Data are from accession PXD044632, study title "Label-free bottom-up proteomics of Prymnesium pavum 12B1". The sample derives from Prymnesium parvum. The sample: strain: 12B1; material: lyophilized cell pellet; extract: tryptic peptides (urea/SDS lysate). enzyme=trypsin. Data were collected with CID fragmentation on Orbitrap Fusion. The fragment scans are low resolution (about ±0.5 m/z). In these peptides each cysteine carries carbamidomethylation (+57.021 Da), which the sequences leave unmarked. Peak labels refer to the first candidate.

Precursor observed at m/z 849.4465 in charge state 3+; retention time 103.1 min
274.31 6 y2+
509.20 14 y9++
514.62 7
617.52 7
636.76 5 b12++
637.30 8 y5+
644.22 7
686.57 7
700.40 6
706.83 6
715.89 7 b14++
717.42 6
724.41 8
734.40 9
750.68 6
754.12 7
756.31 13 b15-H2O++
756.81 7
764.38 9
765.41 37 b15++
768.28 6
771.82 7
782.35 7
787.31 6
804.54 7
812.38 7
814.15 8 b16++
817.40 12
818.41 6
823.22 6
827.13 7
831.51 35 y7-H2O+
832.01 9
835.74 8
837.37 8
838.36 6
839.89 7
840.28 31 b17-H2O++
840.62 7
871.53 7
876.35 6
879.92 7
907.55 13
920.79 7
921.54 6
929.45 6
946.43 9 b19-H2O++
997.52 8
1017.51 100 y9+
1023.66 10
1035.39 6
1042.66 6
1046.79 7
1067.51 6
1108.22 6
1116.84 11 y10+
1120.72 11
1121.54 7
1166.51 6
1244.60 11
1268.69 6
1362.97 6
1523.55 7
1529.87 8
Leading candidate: AVRPYDVAQGNTSAVPALVEAYVR - 0.90
PTMs: none
Molecular formula: C113H180N32O35
Precursor error: -4.4 ppm
Bond coverage: 6 of 23
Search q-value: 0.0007
From protein: PKZILLA-2 giant polyketide synthase (PKZILLA-2, A0AB34JL72)
Measured neutral mass: 2545.318 Da
Stretches of unproven order: A1-T12, S13-A14, A17-V19, E20-Y22, V23-R24